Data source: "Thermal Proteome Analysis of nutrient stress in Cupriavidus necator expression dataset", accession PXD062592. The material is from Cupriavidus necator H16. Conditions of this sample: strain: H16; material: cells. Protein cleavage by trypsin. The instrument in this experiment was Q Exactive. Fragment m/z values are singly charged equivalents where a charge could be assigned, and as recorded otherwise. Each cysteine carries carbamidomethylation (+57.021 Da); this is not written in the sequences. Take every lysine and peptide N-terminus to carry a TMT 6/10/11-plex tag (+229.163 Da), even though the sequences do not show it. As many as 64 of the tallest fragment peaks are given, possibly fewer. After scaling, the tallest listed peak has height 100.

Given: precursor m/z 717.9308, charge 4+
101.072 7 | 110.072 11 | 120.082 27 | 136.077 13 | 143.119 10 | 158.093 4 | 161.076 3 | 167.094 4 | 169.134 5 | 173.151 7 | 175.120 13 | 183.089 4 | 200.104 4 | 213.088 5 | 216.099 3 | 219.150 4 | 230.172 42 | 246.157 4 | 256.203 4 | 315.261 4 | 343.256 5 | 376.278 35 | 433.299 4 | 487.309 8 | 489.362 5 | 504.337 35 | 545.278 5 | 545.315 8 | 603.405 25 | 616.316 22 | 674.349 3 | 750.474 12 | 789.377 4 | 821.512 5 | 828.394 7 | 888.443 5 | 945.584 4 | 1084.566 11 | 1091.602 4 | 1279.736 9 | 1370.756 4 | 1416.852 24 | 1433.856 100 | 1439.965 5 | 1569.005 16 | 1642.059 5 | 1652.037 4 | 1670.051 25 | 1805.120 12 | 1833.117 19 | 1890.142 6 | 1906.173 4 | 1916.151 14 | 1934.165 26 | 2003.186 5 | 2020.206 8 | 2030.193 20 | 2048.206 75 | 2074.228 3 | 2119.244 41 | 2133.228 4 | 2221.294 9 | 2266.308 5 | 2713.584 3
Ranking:
#1 GKPVKLEETYTNAFVQK, high
Mods: only the fixed ones
Chemical formula: C121[13C]16H222N26[15N]4O35
Error: +0.3 ppm
Species: Cupriavidus necator
Measured neutral mass: 2867.694 Da
Residues whose order the peaks leave open: G1-E7
Fragment assignments:
- y_1 +K, 376.278
- y_2 +Q, 504.337
- y_3 +V, 603.405
- y_4 +F, 750.474
- y_5 +A, 821.512
- b_7, 1439.965
- b_8 +E, 1569.005
- b_9 +T, 1670.051
- b_10 +Y, 1833.117
- b_11 +T, 1934.165
- b_12 +N, 2048.206
- b_13 +A, 2119.244
- b_14 +F, 2266.308
- y_2-17, 487.309
- b_9-18, 1652.037
- b_11-18, 1916.151
- b_12-18, 2030.193
- a_9, 1642.059
- a_10, 1805.120
- a_11, 1906.173
- a_12, 2020.206
- int(TN), 216.099
- immonium Q, 101.072
- immonium F, 120.082
- immonium Y, 136.077
- cleaved tag, 230.172